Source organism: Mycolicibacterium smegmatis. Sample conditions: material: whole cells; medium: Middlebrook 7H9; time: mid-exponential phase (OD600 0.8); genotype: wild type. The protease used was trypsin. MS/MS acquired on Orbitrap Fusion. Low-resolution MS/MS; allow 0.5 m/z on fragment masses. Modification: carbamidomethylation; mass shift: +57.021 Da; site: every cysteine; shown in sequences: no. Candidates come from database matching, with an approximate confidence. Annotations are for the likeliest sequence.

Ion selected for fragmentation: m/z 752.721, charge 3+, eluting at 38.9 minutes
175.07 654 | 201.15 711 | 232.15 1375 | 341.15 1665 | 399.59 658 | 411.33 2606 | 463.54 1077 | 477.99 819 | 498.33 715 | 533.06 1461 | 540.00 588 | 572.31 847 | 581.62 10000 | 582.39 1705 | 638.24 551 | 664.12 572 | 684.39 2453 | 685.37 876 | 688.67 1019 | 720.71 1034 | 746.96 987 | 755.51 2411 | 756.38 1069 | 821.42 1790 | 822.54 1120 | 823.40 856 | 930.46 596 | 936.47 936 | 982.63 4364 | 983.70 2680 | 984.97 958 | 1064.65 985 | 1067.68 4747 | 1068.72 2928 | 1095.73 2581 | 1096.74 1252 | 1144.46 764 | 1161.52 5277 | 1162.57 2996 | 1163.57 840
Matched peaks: y11^2+ 581.62, y11 1161.52, a11 1067.68, b10 982.63, y11 13C 1162.57, b10 13C 983.70, y7^2+ 411.33, b11 1095.73, y6 684.39, b7 755.51, y7 821.42, y10^2+ 533.06, y2 232.15, b11 13C 1096.74, b9^2+ 463.54, b7 13C 756.38, precursor-18^3+ 746.96, y10 1064.65, y8 936.47, y6 13C 685.37, y11-18^2+ 572.31, y11-17 1144.46, y4 498.33, y1 175.07, y12^2+ 638.24
Top hit: IRETIAALGGLPGADHGEHEGR
Reliability: 0.99
Also possible: none in contention
Mods: none | Chemical formula: C95H154N32O32 | Theoretical neutral mass: 2255.1407 Da | Explained intensity: 78% | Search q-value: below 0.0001 | Protein's organism: Mycolicibacterium smegmatis | Order taken from the database: I1-A7, L8-G9, G13-A14, G17-E18, H19-E20